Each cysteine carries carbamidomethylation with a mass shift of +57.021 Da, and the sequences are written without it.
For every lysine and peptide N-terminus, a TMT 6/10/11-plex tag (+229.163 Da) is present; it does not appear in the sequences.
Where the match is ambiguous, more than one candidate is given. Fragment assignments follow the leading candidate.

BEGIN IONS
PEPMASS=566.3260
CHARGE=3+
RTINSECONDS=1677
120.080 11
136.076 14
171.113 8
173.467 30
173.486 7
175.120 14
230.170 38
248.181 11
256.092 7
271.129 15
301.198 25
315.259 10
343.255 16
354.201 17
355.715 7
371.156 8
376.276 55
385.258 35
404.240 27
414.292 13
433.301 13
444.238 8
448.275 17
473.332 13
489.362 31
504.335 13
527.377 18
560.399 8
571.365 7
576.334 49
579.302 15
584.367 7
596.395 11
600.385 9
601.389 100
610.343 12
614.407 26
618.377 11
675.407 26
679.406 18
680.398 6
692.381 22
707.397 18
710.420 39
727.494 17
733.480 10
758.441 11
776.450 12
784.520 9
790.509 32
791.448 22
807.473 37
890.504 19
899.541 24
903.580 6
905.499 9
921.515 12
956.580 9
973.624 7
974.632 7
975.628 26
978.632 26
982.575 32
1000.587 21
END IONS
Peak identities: 175.12 y1 +R, 385.26 y3 +PL, 710.42 y6 +PID, 355.72 y6++, 807.47 y7 +P, 404.24 y7++, 921.52 y8 +N, 448.28 b2 +FA, 576.33 b3 +Q, 675.41 b4 +V, 776.45 b5 +T, 890.50 b6 +N, 758.44 b5-H2O, 120.08 imm F, 230.17 intact tag
Likeliest peptide: FAQVTNPPIDPLR
Chance of being right: 99%
Modified residues: only the fixed ones; Calculated mass: 1695.9511 Da; Error: +3.0 ppm; Explained intensity: 29%; Bonds covered: 8 of 12; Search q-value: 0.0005; Protein match: glutamate synthase (ferredoxin) (CHLRE_12g514050v5, A0A2K3D3L7); Protein positions: 610-622; Protein's organism: Chlamydomonas reinhardtii; Observed mass: 1695.956 Da; Residues the ladder does not order: F1-A2, P8-D10, P11-L12

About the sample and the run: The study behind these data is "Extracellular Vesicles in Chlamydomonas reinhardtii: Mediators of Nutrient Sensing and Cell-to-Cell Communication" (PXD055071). The sample derives from Chlamydomonas reinhardtii. Sample details: material: extracellular vesicles from culture medium. Enzymatic digestion was performed using trypsin. Spectra were acquired by HCD fragmentation; the instrument was Orbitrap Fusion.